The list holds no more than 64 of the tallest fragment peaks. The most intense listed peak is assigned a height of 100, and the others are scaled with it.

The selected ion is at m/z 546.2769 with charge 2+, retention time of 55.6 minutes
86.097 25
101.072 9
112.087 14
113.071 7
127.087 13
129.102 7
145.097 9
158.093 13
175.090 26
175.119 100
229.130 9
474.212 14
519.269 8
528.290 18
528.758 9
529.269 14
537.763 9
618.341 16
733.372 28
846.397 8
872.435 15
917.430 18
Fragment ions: {"86.097": "imm. L/I", "112.087": "imm. R-NH3", "158.093": "y1-NH3", "175.090": "a2", "175.119": "y1", "229.130": "y2-NH3", "474.212": "b4", "519.269": "y4", "537.763": "parent-NH3++", "618.341": "y5", "733.372": "y6", "846.397": "b7", "872.435": "y7-NH3", "917.430": "b8"}
Putative IDs:
1. AMRDVC(+57.02)IAR (confidence 99%)
PTMs: carbamidomethylation on C6
Precursor mass error: +1.5 ppm
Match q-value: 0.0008
From protein: Fructose-1,6-bisphosphate aldolase (fba, Q88D67)
Order not shown by the fragments: A1-R3, C6-I7

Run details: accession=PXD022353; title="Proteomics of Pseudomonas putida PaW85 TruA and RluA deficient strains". The sample was taken from Pseudomonas putida KT2440. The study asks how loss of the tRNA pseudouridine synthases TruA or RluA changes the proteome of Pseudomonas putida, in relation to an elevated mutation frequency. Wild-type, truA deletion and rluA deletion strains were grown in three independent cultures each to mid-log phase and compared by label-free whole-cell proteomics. Sample conditions: strain: PaW85 (KT2440 isogenic); material: whole cells; genotype: wild type; medium: M9 glucose + casamino acids; time: mid-log phase. Enzyme used for proteolysis: trypsin. Source instrument: LTQ Orbitrap XL.